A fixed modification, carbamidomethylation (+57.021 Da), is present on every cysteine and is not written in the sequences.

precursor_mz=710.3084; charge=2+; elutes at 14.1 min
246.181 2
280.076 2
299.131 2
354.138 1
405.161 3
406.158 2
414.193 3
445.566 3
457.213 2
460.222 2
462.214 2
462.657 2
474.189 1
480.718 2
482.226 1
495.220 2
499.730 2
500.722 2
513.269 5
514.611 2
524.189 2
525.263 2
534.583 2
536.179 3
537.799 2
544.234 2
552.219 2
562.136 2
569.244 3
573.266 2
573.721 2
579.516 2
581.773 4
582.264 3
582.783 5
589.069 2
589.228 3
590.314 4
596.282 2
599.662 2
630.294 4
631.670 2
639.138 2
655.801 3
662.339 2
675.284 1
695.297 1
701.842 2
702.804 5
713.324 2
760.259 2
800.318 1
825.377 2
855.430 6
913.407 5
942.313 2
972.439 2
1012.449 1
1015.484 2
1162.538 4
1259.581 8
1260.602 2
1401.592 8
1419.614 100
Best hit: CPFCGHAESQVK
Assignment confidence: 0.90
Mods: only the fixed ones
Theoretical neutral mass: 1418.6071 Da
Precursor mass error: -3.4 ppm
Cleavages seen: 6 of 11
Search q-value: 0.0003
From protein: Transcriptional repressor NrdR (nrdR, B8H533)
Residues: 3-14
Observed mass: 1418.602 Da
Identified fragments: y2+ 246.181; b3+ 405.161; y10++ 581.773; y5+ 590.314; y11++ 630.294; y8+ 855.430; y10+ 1162.538; y11+ 1259.581; precursor+ 1419.614

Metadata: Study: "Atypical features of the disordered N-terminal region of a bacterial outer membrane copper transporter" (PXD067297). The biological material was derived from Caulobacter vibrioides NA1000. Sample conditions: strain: NA1000; medium: PYE. Protease used: trypsin. Instrument of acquisition: timsTOF Pro.